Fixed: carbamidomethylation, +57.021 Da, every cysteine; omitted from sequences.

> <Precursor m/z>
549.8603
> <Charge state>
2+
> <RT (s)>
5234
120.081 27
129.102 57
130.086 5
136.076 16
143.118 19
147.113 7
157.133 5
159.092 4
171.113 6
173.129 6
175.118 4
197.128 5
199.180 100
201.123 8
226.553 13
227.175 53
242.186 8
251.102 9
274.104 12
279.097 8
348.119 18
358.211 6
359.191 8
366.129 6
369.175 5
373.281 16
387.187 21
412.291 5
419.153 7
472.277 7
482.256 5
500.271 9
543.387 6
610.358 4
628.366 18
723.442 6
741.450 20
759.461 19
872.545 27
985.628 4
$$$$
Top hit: IIISEGLKLL 99%
Modified residues: none
Elemental formula: C52H95N11O14
Calculated monoisotopic mass: 1097.7060 Da
Precursor mass error: +0.0 ppm
Matched intensity: 56%
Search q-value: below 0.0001
Protein match: Arginine--tRNA ligase (argS, H9UA12)
Protein positions: 525-534
Organism: Fervidobacterium pennivorans
Precursor neutral mass: 1097.706 Da
Order not fixed by the main ion series: S4-E5, G6-L7, K8-L10
Assignments: int(GL-CO) 143.118; int(GL) 171.113; int(IS-CO) 173.129; a2 199.180; int(IS) 201.123; b2 227.175; int(LK) 242.186; int(SEG) 274.104; y3 373.281; int(ISEG) 387.187; int(GLKL) 412.291; y5 543.387; y7-H2O 741.450; y7 759.461; y8 872.545; y9 985.628

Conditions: The sample comes from Fervidobacterium pennivorans DSM 9078. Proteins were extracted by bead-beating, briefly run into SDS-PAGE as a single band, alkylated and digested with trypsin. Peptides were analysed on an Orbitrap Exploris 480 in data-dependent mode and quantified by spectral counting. Experimental condition: strain: DSM 9078; genome: CP003260. The digest was prepared with trypsin. Mass spectrometer used: Orbitrap Exploris 480.